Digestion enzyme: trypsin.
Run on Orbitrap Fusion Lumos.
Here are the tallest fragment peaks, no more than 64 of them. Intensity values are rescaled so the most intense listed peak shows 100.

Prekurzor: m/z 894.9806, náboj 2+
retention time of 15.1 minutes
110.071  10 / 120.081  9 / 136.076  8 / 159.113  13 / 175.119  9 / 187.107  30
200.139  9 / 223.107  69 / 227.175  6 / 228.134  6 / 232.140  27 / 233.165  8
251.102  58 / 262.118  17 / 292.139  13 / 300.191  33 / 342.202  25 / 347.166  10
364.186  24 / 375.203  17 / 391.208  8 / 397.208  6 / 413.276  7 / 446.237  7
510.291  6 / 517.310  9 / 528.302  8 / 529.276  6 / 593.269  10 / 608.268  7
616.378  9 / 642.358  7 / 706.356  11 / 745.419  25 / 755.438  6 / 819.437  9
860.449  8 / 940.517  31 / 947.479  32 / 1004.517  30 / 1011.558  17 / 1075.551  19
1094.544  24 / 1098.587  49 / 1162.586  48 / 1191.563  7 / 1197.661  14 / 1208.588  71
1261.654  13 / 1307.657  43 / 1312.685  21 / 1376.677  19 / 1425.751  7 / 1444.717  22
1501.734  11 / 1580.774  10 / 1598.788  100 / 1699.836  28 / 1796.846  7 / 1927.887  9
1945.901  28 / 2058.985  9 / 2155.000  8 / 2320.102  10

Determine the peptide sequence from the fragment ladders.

Taking the precursor at m/z 894.9806 with its charge of 2+, we get a neutral mass of 1787.947 Da.

The y ladder begins at 19.018 (water plus a proton) and is read from the C-terminus:
y1 175.119: +156.101 = R
y2 232.140: +57.021 = G
y3 347.166: +115.026 = D
y4 446.237: +99.071 = V
y5 593.269: +147.032 = M(+15.99)
y6 706.356: +113.087 = L/I
y7 819.437: +113.081 = L/I
y9 1004.517: +185.080 = a gap that fits A + N, or G + Q (order open)
y10 1075.551: +71.034 = A
y11 1162.586: +87.035 = S
y12 1261.654: +99.068 = V
y13 1376.677: +115.023 = D
Whole peptide (MH+) minus the last y ion: 412.28 = a gap (residues unknown)

Reading from the N-terminal end, the b series starts at a proton (1.007):
b2 187.107: +186.100 = a gap that fits S + V (order open)
b3 300.191: +113.084 = L/I
b4 413.276: +113.085 = L/I
b5 528.302: +115.026 = D

Reading, N- to C-terminus: <gap 186.100>LLDVSA<gap 185.080>LLM[Oxidation]VDGR (unresolved stretches are given as masses). Leu and Ile weigh the same, so both are written L.

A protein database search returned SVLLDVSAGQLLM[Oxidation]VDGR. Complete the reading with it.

186.100 = SV (calculated 186.100)
185.080 = GQ (calculated 185.080)
Peptide mass: 1787.945 Da (calculated).

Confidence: almost certain
Interpreted peaks:
- y1+, 175.119
- y2+, 232.140
- y3+, 347.166
- y4+, 446.237
- y5+, 593.269
- y6+, 706.356
- y7+, 819.437
- y9+, 1004.517
- y10+, 1075.551
- y11+, 1162.586
- y12+, 1261.654
- y13+, 1376.677
- b2+, 187.107
- b3+, 300.191
- b4+, 413.276
- b5+, 528.302
- y6-CH4SO+, 642.358
- y7-CH4SO+, 755.438
- y9-CH4SO+, 940.517
- y10-CH4SO+, 1011.558
- y10-H2O++, 529.276
- y11-CH4SO+, 1098.587
- y12-CH4SO+, 1197.661
- y13-CH4SO+, 1312.685
- b5-H2O+, 510.291
- b14-NH3+, 1425.751
- a2+, 159.113
- int(LLD), 342.202